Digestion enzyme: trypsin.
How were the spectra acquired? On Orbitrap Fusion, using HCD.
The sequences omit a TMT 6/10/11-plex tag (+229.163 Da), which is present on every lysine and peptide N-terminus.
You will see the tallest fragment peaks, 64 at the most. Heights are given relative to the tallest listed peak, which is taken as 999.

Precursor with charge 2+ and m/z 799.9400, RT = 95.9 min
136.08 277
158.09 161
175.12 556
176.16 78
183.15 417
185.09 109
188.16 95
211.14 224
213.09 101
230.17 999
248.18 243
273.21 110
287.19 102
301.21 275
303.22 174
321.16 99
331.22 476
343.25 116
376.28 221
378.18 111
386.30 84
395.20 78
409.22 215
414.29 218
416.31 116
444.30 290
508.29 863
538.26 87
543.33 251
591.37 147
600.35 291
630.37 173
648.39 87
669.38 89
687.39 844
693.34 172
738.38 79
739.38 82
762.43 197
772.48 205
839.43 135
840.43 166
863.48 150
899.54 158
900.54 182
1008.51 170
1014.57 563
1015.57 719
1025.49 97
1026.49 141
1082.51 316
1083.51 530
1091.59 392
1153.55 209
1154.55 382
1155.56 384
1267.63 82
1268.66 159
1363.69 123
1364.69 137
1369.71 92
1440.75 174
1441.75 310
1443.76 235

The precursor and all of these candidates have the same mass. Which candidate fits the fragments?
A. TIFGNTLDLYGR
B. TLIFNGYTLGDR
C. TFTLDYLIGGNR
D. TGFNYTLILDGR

Candidate A.

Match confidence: very high
Ion assignments:
- 136.08: immonium Y
- 158.09: y1-NH3
- 175.12: y1
- 230.17: tag ion
- 303.22: a1
- 331.22: b1
- 378.18: y3-NH3
- 395.20: y3
- 416.31: a2
- 444.30: b2
- 508.29: y4
- 591.37: b3
- 648.39: b4
- 762.43: b5
- 863.48: b6
- 1008.51: y9
- 1091.59: b8
- 1268.66: y11